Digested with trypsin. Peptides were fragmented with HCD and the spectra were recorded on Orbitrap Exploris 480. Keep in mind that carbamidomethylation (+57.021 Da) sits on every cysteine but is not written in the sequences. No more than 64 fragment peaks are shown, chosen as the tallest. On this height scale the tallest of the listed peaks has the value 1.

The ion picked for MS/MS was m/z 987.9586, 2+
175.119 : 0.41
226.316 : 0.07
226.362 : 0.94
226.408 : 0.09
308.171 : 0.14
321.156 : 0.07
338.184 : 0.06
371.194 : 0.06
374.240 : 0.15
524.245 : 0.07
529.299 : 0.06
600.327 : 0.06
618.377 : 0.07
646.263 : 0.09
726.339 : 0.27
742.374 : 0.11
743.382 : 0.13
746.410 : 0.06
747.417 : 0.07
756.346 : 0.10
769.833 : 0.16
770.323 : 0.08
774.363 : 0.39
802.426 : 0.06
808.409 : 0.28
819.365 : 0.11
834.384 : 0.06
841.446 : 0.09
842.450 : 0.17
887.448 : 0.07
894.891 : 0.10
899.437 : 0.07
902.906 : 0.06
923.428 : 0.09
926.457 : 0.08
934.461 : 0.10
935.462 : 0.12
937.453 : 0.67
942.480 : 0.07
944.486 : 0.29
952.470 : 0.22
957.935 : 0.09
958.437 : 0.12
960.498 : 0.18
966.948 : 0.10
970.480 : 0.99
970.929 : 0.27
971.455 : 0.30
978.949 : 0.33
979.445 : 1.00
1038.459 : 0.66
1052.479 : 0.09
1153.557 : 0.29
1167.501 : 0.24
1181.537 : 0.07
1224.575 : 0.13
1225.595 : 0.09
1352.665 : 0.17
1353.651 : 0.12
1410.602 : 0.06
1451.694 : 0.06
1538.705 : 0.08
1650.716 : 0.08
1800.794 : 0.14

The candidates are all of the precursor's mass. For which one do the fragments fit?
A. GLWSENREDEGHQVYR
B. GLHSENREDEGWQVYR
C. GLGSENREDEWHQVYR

Final answer: B, GLHSENREDEGWQVYR.

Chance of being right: 99%
Assigned peaks:
m/z 175.12: y1
m/z 308.17: b3
m/z 321.16: y2-NH3
m/z 338.18: y2
m/z 524.25: b5
m/z 726.34: y11++
m/z 769.83: b13++
m/z 808.41: y6
m/z 819.37: b14++
m/z 834.38: y13++
m/z 902.91: y14++
m/z 923.43: b8
m/z 937.45: y7
m/z 978.95: precursor-H2O++
m/z 979.45: precursor-NH3++
m/z 1038.46: b9
m/z 1052.48: y8
m/z 1167.50: b10
m/z 1181.54: y9
m/z 1410.60: b12
m/z 1650.72: y13-NH3
m/z 1800.79: b15